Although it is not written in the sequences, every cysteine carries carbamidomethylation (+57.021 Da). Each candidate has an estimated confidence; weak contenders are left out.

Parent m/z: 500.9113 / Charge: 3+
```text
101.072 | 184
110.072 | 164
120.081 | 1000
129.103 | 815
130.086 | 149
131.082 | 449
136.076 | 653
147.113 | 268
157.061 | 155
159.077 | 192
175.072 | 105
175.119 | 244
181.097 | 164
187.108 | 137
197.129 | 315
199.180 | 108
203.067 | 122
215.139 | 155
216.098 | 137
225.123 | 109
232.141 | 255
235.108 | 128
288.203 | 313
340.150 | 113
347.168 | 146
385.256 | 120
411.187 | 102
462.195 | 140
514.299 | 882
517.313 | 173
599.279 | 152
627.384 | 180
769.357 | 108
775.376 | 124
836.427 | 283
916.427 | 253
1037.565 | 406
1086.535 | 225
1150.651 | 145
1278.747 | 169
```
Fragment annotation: 101.07 -> imm(Q), 110.07 -> imm(H), 120.08 -> imm(F), 131.08 -> a2, 159.08 -> b2, 175.12 -> y1, 216.10 -> b3, 232.14 -> y2, 347.17 -> y3, 462.20 -> y4, 769.36 -> y7, 916.43 -> y8, 1086.54 -> y10
Proposed sequence: SAGAQGLFGHLN[Deamidated]DGR (0.99)
Formula: C63H97N21O22
Precursor error: +0.2 ppm
Explained intensity: 35%
Species: Trypanosoma brucei
Neutral mass: 1499.712 Da
Order not shown by the fragments: S1-A2, A4-Q5, G6-L7, G9-L11

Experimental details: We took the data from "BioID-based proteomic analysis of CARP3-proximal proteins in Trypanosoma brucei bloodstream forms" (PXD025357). This sample is of Trypanosoma brucei origin. Conditions of this sample: material: cells; time: bloodstream form. Proteins were proteolysed with trypsin. Acquired on Q Exactive. Peaks come from MaxQuant's processed lists, in which most multiply charged fragments are given as 1+.